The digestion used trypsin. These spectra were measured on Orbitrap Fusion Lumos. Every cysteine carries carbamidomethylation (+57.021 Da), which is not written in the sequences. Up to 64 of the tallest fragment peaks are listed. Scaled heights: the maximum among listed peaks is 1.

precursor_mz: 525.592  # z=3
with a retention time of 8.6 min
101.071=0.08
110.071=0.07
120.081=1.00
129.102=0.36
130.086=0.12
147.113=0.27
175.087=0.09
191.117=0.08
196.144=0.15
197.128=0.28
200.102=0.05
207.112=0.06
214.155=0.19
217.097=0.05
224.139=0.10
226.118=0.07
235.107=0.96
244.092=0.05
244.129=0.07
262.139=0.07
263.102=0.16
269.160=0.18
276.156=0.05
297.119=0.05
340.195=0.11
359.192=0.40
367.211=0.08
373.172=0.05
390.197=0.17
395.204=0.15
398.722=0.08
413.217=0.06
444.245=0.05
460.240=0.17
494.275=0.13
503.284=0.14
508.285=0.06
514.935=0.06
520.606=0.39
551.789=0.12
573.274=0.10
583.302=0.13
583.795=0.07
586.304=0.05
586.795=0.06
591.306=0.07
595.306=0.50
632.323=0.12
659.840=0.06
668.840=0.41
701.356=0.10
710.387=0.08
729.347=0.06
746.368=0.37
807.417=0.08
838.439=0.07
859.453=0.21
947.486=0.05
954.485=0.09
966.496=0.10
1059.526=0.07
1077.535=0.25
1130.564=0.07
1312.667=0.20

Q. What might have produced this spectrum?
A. {"DFFAQQQHLTPDK": "almost certain"}

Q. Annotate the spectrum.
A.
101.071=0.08 [imm. Q]
110.071=0.07 [imm. H]
120.081=1.00 [imm. F]
129.102=0.36 [y1-H2O]
130.086=0.12 [y1-NH3]
147.113=0.27 [y1]
175.087=0.09 [unknown]
191.117=0.08 [unknown]
196.144=0.15 [unknown]
197.128=0.28 [unknown]
200.102=0.05 [AQ internal]
207.112=0.06 [unknown]
214.155=0.19 [unknown]
217.097=0.05 [unknown]
224.139=0.10 [unknown]
226.118=0.07 [unknown]
235.107=0.96 [a2]
244.092=0.05 [unknown]
244.129=0.07 [y2-H2O]
262.139=0.07 [y2]
263.102=0.16 [b2]
269.160=0.18 [unknown]
276.156=0.05 [unknown]
297.119=0.05 [unknown]
340.195=0.11 [unknown]
359.192=0.40 [y3]
367.211=0.08 [unknown]
373.172=0.05 [unknown]
390.197=0.17 [unknown]
395.204=0.15 [unknown]
398.722=0.08 [unknown]
413.217=0.06 [unknown]
444.245=0.05 [unknown]
460.240=0.17 [y4]
494.275=0.13 [unknown]
503.284=0.14 [unknown]
508.285=0.06 [unknown]
514.935=0.06 [unknown]
520.606=0.39 [unknown]
551.789=0.12 [unknown]
573.274=0.10 [unknown]
583.302=0.13 [y10++]
583.795=0.07 [unknown]
586.304=0.05 [unknown]
586.795=0.06 [unknown]
591.306=0.07 [unknown]
595.306=0.50 [unknown]
632.323=0.12 [unknown]
659.840=0.06 [unknown]
668.840=0.41 [unknown]
701.356=0.10 [unknown]
710.387=0.08 [y6]
729.347=0.06 [unknown]
746.368=0.37 [unknown]
807.417=0.08 [unknown]
838.439=0.07 [y7]
859.453=0.21 [unknown]
947.486=0.05 [unknown]
954.485=0.09 [unknown]
966.496=0.10 [y8]
1059.526=0.07 [unknown]
1077.535=0.25 [y9-NH3]
1130.564=0.07 [unknown]
1312.667=0.20 [y11]

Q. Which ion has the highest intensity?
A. Peak at m/z 120.081, assigned imm. F: the immonium ion of phenylalanine.